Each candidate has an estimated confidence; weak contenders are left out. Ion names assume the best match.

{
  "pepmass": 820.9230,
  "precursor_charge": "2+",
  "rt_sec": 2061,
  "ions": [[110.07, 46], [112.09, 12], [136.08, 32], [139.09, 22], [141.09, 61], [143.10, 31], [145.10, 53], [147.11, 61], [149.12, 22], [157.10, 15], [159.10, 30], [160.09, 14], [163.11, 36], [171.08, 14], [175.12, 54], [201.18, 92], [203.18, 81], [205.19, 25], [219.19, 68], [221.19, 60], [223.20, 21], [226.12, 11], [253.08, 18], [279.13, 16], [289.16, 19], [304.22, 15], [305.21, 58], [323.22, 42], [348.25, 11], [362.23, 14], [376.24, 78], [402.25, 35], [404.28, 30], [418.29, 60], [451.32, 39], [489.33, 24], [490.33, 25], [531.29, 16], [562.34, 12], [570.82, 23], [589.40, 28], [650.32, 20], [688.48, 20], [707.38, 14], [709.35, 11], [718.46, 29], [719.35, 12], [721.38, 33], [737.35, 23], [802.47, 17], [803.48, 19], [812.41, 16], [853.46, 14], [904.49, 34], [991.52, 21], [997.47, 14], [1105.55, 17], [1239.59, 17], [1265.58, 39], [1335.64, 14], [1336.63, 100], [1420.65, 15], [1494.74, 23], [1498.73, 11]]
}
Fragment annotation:
175.12: y1
289.16: y3
402.25: y4
531.29: y5
904.49: y8
991.52: y9
1105.55: y10
1265.58: y11
376.24: b1
650.32: b3
737.35: b4
997.47: b6
1239.59: b8
719.35: b4-H2O
1335.64: b9-NH3
812.41: precursor-NH3(2+)
112.09: immonium R-NH3
136.08: immonium Y
Sequence: (itraq8)-AC(cam)NSPYIEIGGR (very strong)
Modified residues: an iTRAQ 8-plex tag on the N-terminus and carbamidomethylation on C2; Formula: C63[13C]7H113N20[15N]O22S; Precursor error: +1.2 ppm; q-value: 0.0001; Source protein: Lectin D (C7M84_017068, A0A423SL56); Position in protein: 65-76; Species: Penaeus vannamei; Termini: one end was not made by the enzyme

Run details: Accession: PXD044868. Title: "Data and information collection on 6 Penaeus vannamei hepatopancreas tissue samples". Species: Penaeus vannamei. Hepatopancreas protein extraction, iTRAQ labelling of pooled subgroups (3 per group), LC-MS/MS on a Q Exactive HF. Experimental condition: material: hepatopancreas; treatment: white spot syndrome virus infection; time: 12 h post infection. The protease here was trypsin. Which instrument? Q Exactive HF.